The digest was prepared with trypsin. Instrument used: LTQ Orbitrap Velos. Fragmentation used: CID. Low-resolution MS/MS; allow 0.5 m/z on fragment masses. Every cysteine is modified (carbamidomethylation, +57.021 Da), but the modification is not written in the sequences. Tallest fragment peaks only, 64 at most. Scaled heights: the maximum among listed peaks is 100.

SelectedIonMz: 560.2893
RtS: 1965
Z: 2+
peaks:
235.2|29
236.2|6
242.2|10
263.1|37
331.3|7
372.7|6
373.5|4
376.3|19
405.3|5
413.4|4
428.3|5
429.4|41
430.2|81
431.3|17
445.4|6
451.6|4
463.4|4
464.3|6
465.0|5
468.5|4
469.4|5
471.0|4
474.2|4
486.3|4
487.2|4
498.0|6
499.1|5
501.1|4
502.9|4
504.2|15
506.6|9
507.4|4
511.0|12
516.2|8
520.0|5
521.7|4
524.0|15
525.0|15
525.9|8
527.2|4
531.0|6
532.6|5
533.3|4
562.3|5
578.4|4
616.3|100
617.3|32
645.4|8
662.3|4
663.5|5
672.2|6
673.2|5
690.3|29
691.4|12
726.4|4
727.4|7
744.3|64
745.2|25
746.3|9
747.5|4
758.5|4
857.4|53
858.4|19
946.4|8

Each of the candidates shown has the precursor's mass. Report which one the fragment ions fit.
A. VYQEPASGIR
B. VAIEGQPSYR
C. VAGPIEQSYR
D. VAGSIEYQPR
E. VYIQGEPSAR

E = VYIQGEPSAR.

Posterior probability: 0.99
Ions assigned:
* 235.2 = a2+
* 263.1 = b2+
* 376.3 = b3+
* 429.4 = y8++
* 430.2 = y4+
* 431.3 = y4+ isotope
* 486.3 = b4-H2O+
* 504.2 = b4+
* 511.0 = y9++
* 533.3 = a5+
* 616.3 = y6+
* 617.3 = y6+ isotope
* 662.3 = a6+
* 672.2 = b6-H2O+
* 690.3 = b6+
* 691.4 = b6+ isotope
* 726.4 = y7-H2O+
* 727.4 = y7-NH3+
* 744.3 = y7+
* 745.2 = y7+ isotope
* 857.4 = y8+
* 858.4 = y8+ isotope